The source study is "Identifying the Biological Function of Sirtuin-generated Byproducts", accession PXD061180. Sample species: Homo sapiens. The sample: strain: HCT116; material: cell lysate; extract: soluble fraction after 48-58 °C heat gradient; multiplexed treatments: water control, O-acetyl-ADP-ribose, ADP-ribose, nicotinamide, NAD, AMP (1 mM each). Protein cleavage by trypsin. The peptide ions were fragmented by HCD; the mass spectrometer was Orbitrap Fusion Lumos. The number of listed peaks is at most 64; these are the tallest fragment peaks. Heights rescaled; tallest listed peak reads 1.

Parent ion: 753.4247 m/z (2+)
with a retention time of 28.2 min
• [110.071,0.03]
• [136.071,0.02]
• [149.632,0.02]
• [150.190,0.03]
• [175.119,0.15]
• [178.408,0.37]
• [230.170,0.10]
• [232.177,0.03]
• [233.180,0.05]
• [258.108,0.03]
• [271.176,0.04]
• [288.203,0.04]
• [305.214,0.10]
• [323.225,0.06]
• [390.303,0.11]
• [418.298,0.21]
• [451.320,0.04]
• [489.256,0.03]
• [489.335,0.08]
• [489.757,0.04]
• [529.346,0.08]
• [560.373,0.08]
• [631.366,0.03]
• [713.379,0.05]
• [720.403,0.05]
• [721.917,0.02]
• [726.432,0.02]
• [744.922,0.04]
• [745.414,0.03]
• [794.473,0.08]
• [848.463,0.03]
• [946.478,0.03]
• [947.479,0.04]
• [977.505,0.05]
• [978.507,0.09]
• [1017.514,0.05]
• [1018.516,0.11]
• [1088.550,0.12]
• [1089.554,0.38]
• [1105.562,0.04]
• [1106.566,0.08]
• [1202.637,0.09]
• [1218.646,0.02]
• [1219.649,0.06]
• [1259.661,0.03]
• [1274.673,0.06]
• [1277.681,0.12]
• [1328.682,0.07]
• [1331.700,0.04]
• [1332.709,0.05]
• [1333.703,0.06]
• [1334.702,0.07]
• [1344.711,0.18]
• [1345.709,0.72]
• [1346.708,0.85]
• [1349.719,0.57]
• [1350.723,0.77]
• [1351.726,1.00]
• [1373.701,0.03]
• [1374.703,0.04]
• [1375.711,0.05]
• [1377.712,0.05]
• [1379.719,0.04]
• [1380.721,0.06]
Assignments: b1+ 418.30 | y1+ 175.12 | y9+ 1088.55 | a1+ 390.30 | intact tag 305.21 | y4+ 529.35 | b3+ 560.37 | b2+ 489.34 | b4+ 720.40 | b6+ 977.51 | y8+ 1017.51 | b7+ 1105.56 | y2-NH3+ 271.18 | y2+ 288.20 | b5+ 848.46 | y7+ 946.48 | b8+ 1218.65
Candidates, best first:
* [+304.2071]-IAAC[+57.0215]QEQILR	highly likely, 90%
Monoisotopic mass: 1504.8356 Da
Protein: Programmed cell death protein 2-like (PDCD2L, Q9BRP1)
Position in protein: 257-266
Order taken from the database: none